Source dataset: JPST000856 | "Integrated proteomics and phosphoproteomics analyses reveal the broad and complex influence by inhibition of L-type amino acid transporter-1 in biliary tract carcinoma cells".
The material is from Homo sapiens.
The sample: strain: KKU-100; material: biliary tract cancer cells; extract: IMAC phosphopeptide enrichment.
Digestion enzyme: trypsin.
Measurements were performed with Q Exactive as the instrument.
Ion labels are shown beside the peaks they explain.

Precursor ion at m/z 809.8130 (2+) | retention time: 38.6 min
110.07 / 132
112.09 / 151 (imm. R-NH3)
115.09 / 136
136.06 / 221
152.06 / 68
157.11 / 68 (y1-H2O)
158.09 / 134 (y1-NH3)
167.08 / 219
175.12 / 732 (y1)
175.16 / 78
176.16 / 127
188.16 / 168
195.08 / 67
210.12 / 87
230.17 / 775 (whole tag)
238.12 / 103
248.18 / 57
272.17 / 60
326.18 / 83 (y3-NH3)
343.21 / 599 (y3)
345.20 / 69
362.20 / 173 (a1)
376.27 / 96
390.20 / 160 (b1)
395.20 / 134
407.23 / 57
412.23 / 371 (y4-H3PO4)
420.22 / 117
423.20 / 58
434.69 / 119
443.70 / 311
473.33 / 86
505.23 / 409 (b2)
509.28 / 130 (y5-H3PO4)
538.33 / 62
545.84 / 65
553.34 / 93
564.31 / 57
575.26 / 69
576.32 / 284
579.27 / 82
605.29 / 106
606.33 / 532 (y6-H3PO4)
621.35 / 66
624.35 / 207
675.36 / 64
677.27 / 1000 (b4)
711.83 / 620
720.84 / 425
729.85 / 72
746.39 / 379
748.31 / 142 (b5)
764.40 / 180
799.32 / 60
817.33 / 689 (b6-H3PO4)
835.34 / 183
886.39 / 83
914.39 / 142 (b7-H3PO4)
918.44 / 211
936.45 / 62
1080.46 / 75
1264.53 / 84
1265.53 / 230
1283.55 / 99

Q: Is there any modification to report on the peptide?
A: Yes, it carries a TMT 6/10/11-plex tag on the N-terminus, carbamidomethylation on C1, phosphorylation on S6 and phosphorylation on S9.

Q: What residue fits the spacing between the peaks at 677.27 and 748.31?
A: The gap amounts to 71.04; the matching residue is alanine (A) at residue mass 71.04.

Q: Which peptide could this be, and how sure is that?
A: [TMT6plex]-C[Carbamidomethyl]DGDAS[Phospho]PPS[Phospho]PAR [0.99]

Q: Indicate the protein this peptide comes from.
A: Histone RNA hairpin-binding protein (SLBP, Q14493), residues 15 to 26.